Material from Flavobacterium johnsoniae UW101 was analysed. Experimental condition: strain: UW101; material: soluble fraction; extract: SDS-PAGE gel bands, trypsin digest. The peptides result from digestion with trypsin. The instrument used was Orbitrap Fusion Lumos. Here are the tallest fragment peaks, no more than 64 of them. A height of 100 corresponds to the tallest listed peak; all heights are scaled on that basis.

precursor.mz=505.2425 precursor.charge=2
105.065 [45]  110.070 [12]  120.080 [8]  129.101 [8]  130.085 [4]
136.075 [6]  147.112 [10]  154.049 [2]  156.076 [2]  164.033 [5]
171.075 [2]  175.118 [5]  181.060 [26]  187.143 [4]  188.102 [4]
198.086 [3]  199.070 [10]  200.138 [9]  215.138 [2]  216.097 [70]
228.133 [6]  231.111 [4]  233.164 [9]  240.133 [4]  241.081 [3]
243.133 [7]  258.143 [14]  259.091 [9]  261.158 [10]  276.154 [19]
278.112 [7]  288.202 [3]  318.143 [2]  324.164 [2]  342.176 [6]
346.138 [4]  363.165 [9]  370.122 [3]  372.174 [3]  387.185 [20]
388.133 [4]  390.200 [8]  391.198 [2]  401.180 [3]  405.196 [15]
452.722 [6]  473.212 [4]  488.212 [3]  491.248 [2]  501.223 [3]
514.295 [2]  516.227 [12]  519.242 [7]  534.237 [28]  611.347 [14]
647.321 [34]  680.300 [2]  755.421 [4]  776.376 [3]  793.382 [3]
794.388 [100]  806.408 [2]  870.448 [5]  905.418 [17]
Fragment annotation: {"y6+": 794.388, "b2+": 216.097, "y5+": 647.321, "y4+": 534.237, "y3-H2O+": 387.185, "y2+": 276.154, "y7-NH3+": 905.418, "y3+": 405.196, "y2-H2O+": 258.143, "y4-H2O+": 516.227, "b2-NH3+": 199.070, "internal-FL": 261.158, "y1+": 147.112, "internal-EE": 259.091, "internal-FL-CO": 233.164, "b3+": 363.165, "internal-FLE": 390.200, "y1-H2O+": 129.101, "imm F": 120.080, "internal-LE": 243.133, "internal-FLEE": 519.242, "y7-H2O++": 452.722, "internal-EEE": 388.133, "b3-NH3+": 346.138, "y1-NH3+": 130.085, "a2+": 188.102, "b2-H2O+": 198.086, "internal-LEE": 372.174, "internal-EE-H2O": 241.081, "internal-EEE-H2O": 370.122, "y6-H2O+": 776.376, "internal-LE-CO": 215.138, "y5++": 324.164}
Hits:
  SQFLEEEK	confident
Theoretical neutral mass: 1008.4764 Da
Error: -5.9 ppm
Bonds covered: 6 of 7
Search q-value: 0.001
Protein match: tRNA-2-methylthio-N(6)-dimethylallyladenosine synthase (miaB, A5FIU2)
Location: 110-117
Neutral mass: 1008.470 Da